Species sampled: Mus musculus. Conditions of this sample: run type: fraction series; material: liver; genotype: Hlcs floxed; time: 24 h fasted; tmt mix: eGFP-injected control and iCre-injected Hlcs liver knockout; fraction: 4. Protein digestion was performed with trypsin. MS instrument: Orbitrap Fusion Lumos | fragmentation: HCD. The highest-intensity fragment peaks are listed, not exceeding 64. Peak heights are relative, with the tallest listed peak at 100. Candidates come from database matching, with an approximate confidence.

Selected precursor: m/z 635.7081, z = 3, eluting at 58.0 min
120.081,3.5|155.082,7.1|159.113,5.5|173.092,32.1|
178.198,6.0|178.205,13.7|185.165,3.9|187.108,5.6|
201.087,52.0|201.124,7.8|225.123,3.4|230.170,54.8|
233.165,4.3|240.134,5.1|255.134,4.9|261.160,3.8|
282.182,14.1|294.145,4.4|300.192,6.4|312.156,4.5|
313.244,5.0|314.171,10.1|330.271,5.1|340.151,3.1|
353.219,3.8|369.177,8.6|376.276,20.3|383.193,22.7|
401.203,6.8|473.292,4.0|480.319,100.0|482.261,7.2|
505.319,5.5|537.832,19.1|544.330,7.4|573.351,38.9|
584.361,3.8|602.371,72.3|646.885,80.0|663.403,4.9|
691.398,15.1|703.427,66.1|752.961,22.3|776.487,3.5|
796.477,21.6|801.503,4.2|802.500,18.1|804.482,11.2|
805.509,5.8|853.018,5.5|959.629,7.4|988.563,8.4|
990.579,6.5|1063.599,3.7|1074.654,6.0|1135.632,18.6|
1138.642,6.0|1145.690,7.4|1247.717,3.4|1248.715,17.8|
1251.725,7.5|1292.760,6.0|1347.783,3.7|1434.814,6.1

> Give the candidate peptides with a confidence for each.
AELSVIFADK(tmt)PEK(tmt)
Certainty: very strong
Other possibilities: none close

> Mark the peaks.
120.081 → imm. F
159.113 → internal-SV-28
173.092 → a_2
187.108 → internal-SV
201.087 → b_2
201.124 → internal-LS
230.170 → intact tag
233.165 → internal-IF-28
261.160 → internal-IF
282.182 → internal-LSV-18
300.192 → internal-LSV
314.171 → b_3
376.276 → y_1
383.193 → b_4-18
401.203 → b_4
473.292 → internal-DK(tmt)
480.319 → y_4^2
482.261 → b_5-18
505.319 → y_2
537.832 → y_5^2
544.330 → internal-ADK(tmt)
573.351 → y_6^2
584.361 → y_3-18
602.371 → y_3
646.885 → y_7^2
691.398 → internal-FADK(tmt)
703.427 → y_8^2
752.961 → y_9^2
796.477 → y_10^2
853.018 → y_11^2
959.629 → y_4
1074.654 → y_5
1145.690 → y_6
1292.760 → y_7

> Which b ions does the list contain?
b2, b3 and b4.